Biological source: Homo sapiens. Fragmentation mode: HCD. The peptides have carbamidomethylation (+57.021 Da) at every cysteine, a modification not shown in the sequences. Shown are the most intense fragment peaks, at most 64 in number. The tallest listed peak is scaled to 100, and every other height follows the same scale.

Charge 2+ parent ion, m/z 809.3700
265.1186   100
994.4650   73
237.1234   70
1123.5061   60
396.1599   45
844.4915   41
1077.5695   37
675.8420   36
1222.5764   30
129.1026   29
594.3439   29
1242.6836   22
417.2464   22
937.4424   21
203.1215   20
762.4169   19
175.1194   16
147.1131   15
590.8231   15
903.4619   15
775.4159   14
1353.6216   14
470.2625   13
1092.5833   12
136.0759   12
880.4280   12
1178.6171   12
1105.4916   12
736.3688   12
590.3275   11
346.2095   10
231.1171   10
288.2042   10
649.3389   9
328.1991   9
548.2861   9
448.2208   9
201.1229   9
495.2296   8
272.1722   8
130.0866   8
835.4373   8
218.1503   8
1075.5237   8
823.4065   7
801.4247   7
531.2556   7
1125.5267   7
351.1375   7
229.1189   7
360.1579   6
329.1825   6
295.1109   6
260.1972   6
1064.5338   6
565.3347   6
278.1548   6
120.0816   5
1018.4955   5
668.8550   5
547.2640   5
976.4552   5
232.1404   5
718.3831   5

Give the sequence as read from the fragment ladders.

Given a precursor m/z of 809.3700 and a charge of 2+, the neutral mass equals 1616.725 Da.

y-ion series, C-terminus onward, starting at 19.018 (water plus a proton):
y1 147.1131: +128.0953 = K
y2 218.1503: +71.0372 = A
y3 346.2095: +128.0592 = Q
y4 417.2464: +71.0369 = A
y5 548.2861: +131.0397 = M
y6 649.3389: +101.0528 = T
y7 736.3688: +87.0299 = S
y8 823.4065: +87.0377 = S
y9 880.4280: +57.0215 = G
y10 937.4424: +57.0144 = G
y11 994.4650: +57.0226 = G
y12 1123.5061: +129.0411 = E
y13 1222.5764: +99.0703 = V
y14 1353.6216: +131.0452 = M
Whole peptide (MH+) minus the last y ion: 264.11 = possibly T + Y (order not shown)

Series: b; read from: N-terminus; start: a proton (1.007):
b2 265.1186: +264.1113 = possibly T + Y (order not shown)
b3 396.1599: +131.0413 = M
b4 495.2296: +99.0697 = V

Result: (264.1113 Da)MVEGGGSSTMAQAK, incomplete where a mass is shown.

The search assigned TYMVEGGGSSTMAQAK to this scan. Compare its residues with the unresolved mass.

264.1113 = TY (calculated 264.111)
Total: 1616.717 Da calculated, 1616.725 Da from the precursor.

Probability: 90%
Peak annotations: y1-H2O at 129.10, y1-NH3 at 130.09, immonium Y at 136.08, y1 at 147.11, y2-NH3 at 201.12, internal-MV-CO at 203.12, y2 at 218.15, internal-VE at 229.12, internal-MV at 231.12, a2 at 237.12, b2 at 265.12, internal-YM at 295.11, y3-H2O at 328.20, y3-NH3 at 329.18, y3 at 346.21, internal-MVE at 360.16, b3 at 396.16, y4 at 417.25, b4 at 495.23, y5-NH3 at 531.26, y5 at 548.29, y6 at 649.34, y7 at 736.37, y8 at 823.41, y9 at 880.43, y10 at 937.44, y11-H2O at 976.46, y11 at 994.47, y12-H2O at 1105.49, y12 at 1123.51, y13 at 1222.58, y14 at 1353.62